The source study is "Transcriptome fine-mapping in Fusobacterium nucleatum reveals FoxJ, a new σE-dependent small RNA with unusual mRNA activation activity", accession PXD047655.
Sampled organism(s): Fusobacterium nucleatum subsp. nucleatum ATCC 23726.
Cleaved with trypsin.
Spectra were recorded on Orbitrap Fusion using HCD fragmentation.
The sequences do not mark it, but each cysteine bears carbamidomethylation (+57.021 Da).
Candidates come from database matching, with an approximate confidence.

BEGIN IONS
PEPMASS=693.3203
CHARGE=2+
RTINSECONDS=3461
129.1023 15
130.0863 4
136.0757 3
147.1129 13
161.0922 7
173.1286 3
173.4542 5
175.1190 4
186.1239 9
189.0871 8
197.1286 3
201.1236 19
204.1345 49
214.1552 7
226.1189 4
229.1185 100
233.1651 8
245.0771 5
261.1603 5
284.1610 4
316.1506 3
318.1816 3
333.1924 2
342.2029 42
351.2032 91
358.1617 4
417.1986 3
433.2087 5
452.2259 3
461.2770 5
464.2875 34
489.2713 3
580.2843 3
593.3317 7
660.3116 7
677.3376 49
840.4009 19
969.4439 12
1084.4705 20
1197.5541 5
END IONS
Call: TSLDEYPQYNR - almost certain
Elemental formula: C60H88N16O22
Monoisotopic mass: 1384.6259 Da
Matched intensity: 26%
Source protein: DNA gyrase subunit A (gyrA, D5RE79)
Position in protein: 720-730
Protein's organism: Fusobacterium nucleatum
Assignments: 677.3376 [y5] | 1084.4705 [y8] | 840.4009 [y6] | 969.4439 [y7] | 189.0871 [b2] | 161.0922 [a2] | 660.3116 [y5-NH3] | 1197.5541 [y9] | 358.1617 [internal LDE] | 284.1610 [b3-H2O] | 175.1190 [y1] | 452.2259 [y3] | 316.1506 [internal SLD] | 580.2843 [y4] | 417.1986 [b4] | 136.0757 [immonium Y]